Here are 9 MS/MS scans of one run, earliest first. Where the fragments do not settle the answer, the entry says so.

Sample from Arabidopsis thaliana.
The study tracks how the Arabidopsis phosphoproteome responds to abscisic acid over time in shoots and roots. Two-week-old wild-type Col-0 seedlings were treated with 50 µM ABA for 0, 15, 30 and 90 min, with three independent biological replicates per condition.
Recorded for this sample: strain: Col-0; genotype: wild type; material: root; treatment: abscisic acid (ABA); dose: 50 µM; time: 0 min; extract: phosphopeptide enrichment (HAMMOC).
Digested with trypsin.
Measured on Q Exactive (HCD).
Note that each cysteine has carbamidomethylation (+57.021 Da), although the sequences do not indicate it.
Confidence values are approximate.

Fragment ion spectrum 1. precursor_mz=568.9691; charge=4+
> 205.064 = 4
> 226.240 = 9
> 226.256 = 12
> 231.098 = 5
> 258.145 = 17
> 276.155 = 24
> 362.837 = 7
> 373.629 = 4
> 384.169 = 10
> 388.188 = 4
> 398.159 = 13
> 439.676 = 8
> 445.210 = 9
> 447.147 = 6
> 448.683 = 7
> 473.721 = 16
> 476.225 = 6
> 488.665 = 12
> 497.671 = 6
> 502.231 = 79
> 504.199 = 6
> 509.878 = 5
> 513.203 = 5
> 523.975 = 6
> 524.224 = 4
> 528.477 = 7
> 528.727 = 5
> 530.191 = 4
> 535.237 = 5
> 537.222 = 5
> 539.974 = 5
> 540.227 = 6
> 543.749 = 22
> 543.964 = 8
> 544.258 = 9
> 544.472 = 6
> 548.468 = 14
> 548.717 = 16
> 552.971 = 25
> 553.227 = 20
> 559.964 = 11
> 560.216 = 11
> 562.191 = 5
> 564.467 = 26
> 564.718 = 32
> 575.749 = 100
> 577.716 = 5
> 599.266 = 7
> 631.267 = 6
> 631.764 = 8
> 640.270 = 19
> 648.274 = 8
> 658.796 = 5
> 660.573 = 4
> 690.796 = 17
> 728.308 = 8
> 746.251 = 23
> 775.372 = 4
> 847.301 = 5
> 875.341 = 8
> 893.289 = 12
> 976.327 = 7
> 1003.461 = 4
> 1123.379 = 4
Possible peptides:
  SRS(+79.97)YGDM(+15.99)TEM(+15.99)GGGGGGGGRDEK - 55%
  S(+79.97)RSYGDM(+15.99)TEM(+15.99)GGGGGGGGRDEK - 35%
The peaks do not settle the modification site.
Measured neutral mass: 2271.847 Da
Explained peaks (top candidate): 205.06 is int. M(+15.99)G, 231.10 is int. TE, 258.15 is y2-H2O, 276.16 is y2, 373.63 is b6(2+), 384.17 is y13(3+), 388.19 is y8(2+), 398.16 is b7-H3PO4(2+), 445.21 is y10(2+), 447.15 is b7(2+), 448.68 is b8-H3PO4(2+), 473.72 is y11(2+), 476.23 is b4-H3PO4, 488.67 is b8-H2O(2+), 497.67 is b8(2+), 502.23 is y12(2+), 509.88 is y16(3+), 513.20 is b9-H3PO4(2+), 543.75 is y13-CH4SO(2+), 544.47 is precursor-H3PO4(4+), 552.97 is precursor-CH4SO(4+), 562.19 is b9(2+), 564.47 is precursor-H2O(4+), 564.72 is precursor-NH3(4+), 575.75 is y13(2+), 631.27 is y14-H2O(2+), 631.76 is y14-NH3(2+), 640.27 is y14(2+), 648.27 is b6-H3PO4, 658.80 is y15-CH4SO(2+), 690.80 is y15(2+), 746.25 is b6, 775.37 is y8, 893.29 is b7, 976.33 is b8-H2O, 1003.46 is y12, 1123.38 is b9

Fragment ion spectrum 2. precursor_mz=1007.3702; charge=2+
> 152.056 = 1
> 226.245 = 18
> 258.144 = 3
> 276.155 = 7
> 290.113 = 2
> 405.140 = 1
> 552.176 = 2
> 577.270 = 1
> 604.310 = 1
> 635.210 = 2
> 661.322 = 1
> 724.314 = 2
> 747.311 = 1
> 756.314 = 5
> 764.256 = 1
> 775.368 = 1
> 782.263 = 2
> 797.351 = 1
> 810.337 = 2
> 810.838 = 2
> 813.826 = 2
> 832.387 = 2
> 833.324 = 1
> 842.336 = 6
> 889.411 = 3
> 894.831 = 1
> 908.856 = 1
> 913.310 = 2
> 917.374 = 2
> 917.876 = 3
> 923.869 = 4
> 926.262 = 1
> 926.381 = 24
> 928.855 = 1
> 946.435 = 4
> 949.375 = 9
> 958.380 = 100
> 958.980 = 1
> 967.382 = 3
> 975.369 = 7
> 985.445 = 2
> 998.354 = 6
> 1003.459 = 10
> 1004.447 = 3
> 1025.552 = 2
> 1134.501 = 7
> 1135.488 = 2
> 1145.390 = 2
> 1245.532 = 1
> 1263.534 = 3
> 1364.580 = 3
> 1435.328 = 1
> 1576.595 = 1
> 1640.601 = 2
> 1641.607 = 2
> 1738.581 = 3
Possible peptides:
  S(+79.97)YGDM(+15.99)TEMGGGGGGGGRDEK - 99%
PTMs: phosphorylation on S1 and oxidation on M5
Chemical formula: C74H117N24O36PS2
Precursor mass error: +0.8 ppm
Measured neutral mass: 2012.726 Da
Explained peaks: 258.14 is y2-H2O, 276.16 is y2, 290.11 is b3-H3PO4, 405.14 is b4-H3PO4, 552.18 is b5-H3PO4, 604.31 is y5, 661.32 is y6, 724.31 is y16-CH4SO(2+), 747.31 is y16-H2O(2+), 756.31 is y16(2+), 775.37 is y8, 782.26 is b7-H3PO4, 810.34 is y18-CH4SO(2+), 810.84 is y18-CH4SO(2+) iso1, 813.83 is y17(2+), 832.39 is y9, 833.32 is y18-H2O(2+), 842.34 is y18(2+), 889.41 is y10, 913.31 is b8-H3PO4, 923.87 is y19(2+), 946.44 is y11, 958.38 is precursor-H3PO4(2+), 975.37 is precursor-CH4SO(2+), 985.45 is y12-H2O, 998.35 is precursor-H2O(2+), 1003.46 is y12, 1134.50 is y13, 1245.53 is y14-H2O, 1263.53 is y14, 1364.58 is y15, 1640.60 is b18-H3PO4, 1641.61 is b18-H3PO4 iso1, 1738.58 is b18

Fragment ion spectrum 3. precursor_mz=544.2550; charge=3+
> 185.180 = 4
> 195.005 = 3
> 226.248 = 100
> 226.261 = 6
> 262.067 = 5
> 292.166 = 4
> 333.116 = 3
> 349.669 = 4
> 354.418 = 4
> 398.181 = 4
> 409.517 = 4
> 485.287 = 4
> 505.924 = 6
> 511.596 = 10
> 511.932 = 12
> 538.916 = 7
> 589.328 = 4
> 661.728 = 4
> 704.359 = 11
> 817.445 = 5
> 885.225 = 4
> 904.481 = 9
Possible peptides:
  KCSS(+79.97)AISLDGEQKK - 45%
  KCS(+79.97)SAISLDGEQKK - 40%
  KCSSAIS(+79.97)LDGEQKK - 10%
The peaks do not settle the modification site.
Measured neutral mass: 1629.743 Da
Explained peaks (top candidate): 511.60 is precursor-H3PO4(3+), 511.93 is precursor-H3PO4(3+) iso1, 589.33 is y5, 704.36 is y6, 817.45 is y7, 904.48 is y8

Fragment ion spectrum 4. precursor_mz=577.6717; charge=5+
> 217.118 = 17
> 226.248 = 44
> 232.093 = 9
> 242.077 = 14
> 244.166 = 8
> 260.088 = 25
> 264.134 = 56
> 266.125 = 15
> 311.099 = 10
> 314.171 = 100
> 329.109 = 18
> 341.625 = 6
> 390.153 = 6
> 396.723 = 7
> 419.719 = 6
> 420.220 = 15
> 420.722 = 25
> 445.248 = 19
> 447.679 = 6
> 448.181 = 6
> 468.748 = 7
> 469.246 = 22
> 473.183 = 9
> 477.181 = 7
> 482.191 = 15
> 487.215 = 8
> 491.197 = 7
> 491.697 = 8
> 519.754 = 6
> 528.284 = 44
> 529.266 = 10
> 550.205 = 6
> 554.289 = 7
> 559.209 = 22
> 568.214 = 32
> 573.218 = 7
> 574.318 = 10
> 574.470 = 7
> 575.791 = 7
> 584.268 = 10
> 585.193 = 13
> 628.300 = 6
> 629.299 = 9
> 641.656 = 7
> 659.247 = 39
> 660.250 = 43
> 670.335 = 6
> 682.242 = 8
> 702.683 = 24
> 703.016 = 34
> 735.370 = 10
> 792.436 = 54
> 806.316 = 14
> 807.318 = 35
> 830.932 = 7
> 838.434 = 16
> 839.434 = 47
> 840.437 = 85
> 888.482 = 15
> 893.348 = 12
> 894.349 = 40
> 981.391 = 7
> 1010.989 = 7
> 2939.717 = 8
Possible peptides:
  S(+79.97)KSSDPPPSSSSSSSGNVVHHVKPAGER - 50%
  SKSS(+79.97)DPPPSSSSSSSGNVVHHVKPAGER - 20%
  SKS(+79.97)SDPPPSSSSSSSGNVVHHVKPAGER - 20%
The peaks do not settle the modification site.
Measured neutral mass: 2883.322 Da
Explained peaks (top candidate): 341.63 is b6(2+), 390.15 is b7(2+), 473.18 is b9-H2O(2+), 482.19 is b9(2+), 487.22 is b5-H3PO4, 529.27 is y5, 554.29 is y16(3+), 584.27 is b6-H3PO4, 585.19 is b5, 670.34 is y20(3+), 682.24 is b6, 702.68 is y21(3+), 703.02 is y21(3+) iso1, 830.93 is y16(2+)

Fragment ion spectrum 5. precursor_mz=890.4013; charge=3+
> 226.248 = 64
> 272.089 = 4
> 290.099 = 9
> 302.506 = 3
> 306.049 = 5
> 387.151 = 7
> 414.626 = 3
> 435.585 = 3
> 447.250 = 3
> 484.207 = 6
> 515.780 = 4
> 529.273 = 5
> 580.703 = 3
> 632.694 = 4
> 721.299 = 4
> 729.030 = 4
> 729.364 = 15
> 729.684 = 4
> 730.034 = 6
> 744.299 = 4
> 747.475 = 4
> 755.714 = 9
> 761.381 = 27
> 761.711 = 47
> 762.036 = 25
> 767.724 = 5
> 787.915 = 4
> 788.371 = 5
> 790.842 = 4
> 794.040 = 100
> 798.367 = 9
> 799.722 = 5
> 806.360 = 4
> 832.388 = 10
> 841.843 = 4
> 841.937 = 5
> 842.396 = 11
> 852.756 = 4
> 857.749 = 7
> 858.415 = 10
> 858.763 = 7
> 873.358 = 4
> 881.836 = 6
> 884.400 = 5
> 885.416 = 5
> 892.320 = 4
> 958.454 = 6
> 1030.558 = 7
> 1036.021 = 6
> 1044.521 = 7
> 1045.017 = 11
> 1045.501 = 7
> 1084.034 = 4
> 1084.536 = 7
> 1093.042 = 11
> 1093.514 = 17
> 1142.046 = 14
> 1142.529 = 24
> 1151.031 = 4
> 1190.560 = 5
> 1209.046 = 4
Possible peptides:
  SSDPPPS(+79.97)SSSSSSGNVVHHVKPAGER - 10%
  SSDPPPSSSSSSS(+79.97)GNVVHHVKPAGER - 10%
  SSDPPPSSSSSS(+79.97)SGNVVHHVKPAGER - 10%
  SSDPPPSS(+79.97)SSSSSGNVVHHVKPAGER - 10%
The peaks do not settle the modification site.
Measured neutral mass: 2668.182 Da
Explained peaks (top candidate): 272.09 is b3-H2O, 290.10 is b3, 387.15 is b4, 447.25 is y8(2+), 484.21 is b5, 515.78 is y9(2+), 529.27 is y5, 794.04 is y23(3+), 832.39 is y24(3+), 857.75 is precursor-H3PO4(3+), 884.40 is precursor-H2O(3+), 1030.56 is y9, 1044.52 is y21-H3PO4(2+), 1045.02 is y21-H3PO4(2+) iso1, 1093.04 is y22-H3PO4(2+), 1093.51 is y21(2+), 1142.05 is y22(2+), 1190.56 is y23(2+)

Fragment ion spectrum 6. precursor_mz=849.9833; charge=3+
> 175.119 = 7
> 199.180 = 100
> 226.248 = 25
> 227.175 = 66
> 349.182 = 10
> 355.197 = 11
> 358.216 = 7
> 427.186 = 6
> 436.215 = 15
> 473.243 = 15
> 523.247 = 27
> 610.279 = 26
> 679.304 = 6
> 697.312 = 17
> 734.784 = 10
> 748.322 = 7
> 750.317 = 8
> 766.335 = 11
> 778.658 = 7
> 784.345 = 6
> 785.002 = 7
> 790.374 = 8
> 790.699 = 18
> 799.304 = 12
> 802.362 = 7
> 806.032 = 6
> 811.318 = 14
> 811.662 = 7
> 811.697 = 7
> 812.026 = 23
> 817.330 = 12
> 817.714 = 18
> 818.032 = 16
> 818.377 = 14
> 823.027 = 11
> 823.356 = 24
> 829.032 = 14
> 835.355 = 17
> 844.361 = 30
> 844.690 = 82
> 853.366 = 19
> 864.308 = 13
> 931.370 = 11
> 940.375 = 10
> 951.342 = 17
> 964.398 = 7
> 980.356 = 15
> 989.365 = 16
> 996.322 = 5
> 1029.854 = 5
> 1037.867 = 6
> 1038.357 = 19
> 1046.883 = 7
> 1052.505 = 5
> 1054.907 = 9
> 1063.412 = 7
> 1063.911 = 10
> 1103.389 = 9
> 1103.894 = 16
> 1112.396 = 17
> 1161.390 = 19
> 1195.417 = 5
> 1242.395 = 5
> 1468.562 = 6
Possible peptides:
  IIMDPEKS(+79.97)EDDDESS(+79.97)SSSSSSR - 70%
  IIMDPEKS(+79.97)EDDDES(+79.97)SSSSSSSR - 15%
  IIMDPEKS(+79.97)EDDDESSS(+79.97)SSSSSR - 15%
The peaks do not settle the modification site.
Measured neutral mass: 2546.928 Da
Explained peaks (top candidate): 175.12 is y1, 199.18 is a2, 227.18 is b2, 349.18 is y3, 355.20 is int. PEK, 358.22 is b3, 427.19 is y9-H3PO4(2+), 436.22 is y4, 473.24 is b4, 523.25 is y5, 610.28 is y6, 679.30 is y7-H2O, 697.31 is y7, 734.78 is b12(2+), 750.32 is b13-H3PO4(2+), 766.34 is y8-H3PO4, 799.30 is b13(2+), 817.33 is precursor-H3PO4(3+), 853.37 is y9-H3PO4, 864.31 is y8, 951.34 is y9, 989.37 is y18-H3PO4(2+), 1038.36 is y18(2+), 1046.88 is y19-H3PO4(2+), 1112.40 is y20-H3PO4(2+), 1161.39 is y20(2+), 1195.42 is y11, 1468.56 is b12

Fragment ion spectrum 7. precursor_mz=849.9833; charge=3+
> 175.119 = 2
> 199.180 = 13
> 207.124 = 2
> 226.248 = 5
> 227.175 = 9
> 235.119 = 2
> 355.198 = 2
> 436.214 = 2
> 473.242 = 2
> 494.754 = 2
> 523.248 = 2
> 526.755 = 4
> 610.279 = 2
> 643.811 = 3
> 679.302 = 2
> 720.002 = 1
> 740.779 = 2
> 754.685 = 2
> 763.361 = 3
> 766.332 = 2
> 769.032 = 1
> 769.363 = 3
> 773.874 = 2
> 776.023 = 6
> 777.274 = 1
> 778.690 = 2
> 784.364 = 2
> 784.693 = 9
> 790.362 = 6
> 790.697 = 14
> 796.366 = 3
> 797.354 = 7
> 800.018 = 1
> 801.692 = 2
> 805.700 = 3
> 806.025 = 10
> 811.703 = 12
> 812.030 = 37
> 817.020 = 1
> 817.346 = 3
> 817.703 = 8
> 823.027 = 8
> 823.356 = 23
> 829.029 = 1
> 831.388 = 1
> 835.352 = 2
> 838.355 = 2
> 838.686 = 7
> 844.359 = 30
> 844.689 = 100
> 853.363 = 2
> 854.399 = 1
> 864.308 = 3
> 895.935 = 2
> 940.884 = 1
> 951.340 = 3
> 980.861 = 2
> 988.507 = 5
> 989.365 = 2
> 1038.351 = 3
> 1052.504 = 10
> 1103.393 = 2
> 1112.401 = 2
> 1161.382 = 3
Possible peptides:
  IIMDPEKS(+79.97)EDDDESSS(+79.97)SSSSSR - 80%
  IIMDPEKS(+79.97)EDDDESSSS(+79.97)SSSSR - 5%
The peaks do not settle the modification site.
Measured neutral mass: 2546.928 Da
Explained peaks (top candidate): 175.12 is y1, 199.18 is a2, 227.18 is b2, 436.21 is y4, 473.24 is b4, 523.25 is y5, 610.28 is y6, 679.30 is y7-H3PO4, 766.33 is y8-H3PO4, 777.27 is y7, 853.36 is y9-H3PO4, 864.31 is y8, 951.34 is y9, 989.37 is y18-H3PO4(2+), 1038.35 is y18(2+), 1112.40 is y20-H3PO4(2+), 1161.38 is y20(2+)

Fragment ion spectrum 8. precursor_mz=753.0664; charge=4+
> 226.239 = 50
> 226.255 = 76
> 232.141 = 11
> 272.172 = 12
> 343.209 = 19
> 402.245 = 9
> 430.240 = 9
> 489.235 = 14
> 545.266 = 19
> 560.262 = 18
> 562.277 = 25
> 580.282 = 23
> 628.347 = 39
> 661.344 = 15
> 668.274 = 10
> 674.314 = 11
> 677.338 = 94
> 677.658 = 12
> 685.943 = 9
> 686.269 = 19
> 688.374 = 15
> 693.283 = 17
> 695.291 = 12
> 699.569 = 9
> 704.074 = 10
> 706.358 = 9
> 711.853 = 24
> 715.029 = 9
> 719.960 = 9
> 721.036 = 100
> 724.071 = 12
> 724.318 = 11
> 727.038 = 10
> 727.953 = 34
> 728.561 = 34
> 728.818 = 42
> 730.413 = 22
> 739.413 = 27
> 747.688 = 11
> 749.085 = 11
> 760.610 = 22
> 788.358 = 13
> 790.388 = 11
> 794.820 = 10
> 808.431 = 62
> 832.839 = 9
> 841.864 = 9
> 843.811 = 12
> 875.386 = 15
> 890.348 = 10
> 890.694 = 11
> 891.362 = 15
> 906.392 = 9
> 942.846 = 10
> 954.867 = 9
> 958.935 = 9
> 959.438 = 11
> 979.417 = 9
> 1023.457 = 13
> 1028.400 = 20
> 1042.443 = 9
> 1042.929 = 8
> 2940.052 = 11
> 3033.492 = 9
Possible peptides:
  TASSSDHESQFSAAEDEEDS(+79.97)RRSLMR as its M+1 isotope - 35%
  KLPVYEPSLS(+79.97)EDEEDS(+79.97)GSERDNPEK - 10%
  KLPVYEPSLS(+79.97)EDEEDSGS(+79.97)ERDNPEK - 5%
Measured neutral mass: 3008.236 Da (M+1 peak)
Explained peaks (top candidate): 668.27 is b13(2+), 686.27 is b7, 695.29 is b14-NH3(2+), 788.36 is y13-H3PO4(2+), 890.35 is b17(2+), 954.87 is b18(2+)

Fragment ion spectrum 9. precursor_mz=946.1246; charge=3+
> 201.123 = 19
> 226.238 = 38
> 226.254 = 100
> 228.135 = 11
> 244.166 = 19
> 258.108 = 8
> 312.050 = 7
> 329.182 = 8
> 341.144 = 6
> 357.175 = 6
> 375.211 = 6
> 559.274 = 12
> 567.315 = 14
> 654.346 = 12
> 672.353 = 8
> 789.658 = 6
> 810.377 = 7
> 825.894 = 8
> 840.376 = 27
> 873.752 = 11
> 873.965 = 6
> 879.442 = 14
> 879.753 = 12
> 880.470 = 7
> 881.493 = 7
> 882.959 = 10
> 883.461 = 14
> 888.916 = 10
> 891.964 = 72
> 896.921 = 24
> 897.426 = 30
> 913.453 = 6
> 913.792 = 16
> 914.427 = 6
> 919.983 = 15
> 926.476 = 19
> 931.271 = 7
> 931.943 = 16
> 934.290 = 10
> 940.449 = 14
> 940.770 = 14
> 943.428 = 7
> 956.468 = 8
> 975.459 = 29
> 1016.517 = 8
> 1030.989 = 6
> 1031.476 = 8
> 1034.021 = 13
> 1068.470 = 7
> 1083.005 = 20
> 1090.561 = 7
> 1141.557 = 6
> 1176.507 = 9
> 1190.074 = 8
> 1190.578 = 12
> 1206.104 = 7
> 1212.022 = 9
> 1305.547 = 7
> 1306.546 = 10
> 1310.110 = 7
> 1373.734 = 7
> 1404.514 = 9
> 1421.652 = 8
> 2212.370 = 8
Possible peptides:
  TVQETLSQSPPQS(+79.97)PLFHPQSPPEPK - 80%
  TVQETLSQS(+79.97)PPQSPLFHPQSPPEPK - 20%
The peaks do not settle the modification site.
Measured neutral mass: 2835.352 Da
Explained peaks (top candidate): 201.12 is b2, 244.17 is y2, 329.18 is b3, 357.18 is int. VQE, 559.27 is b5, 567.32 is y5, 654.35 is y6, 672.35 is b6, 825.89 is y14-H2O(2+), 882.96 is y16-H3PO4(2+), 883.46 is y16-H3PO4(2+) iso1, 926.48 is y17-H3PO4(2+), 931.94 is y16(2+), 940.45 is precursor-NH3(3+), 956.47 is b9-H2O, 975.46 is y17(2+), 1016.52 is y9, 1034.02 is y19-H3PO4(2+), 1083.01 is y19(2+), 1090.56 is y20-H3PO4(2+), 1190.07 is y21(2+), 1190.58 is y21(2+) iso1, 1310.11 is y23-NH3(2+), 1373.73 is y12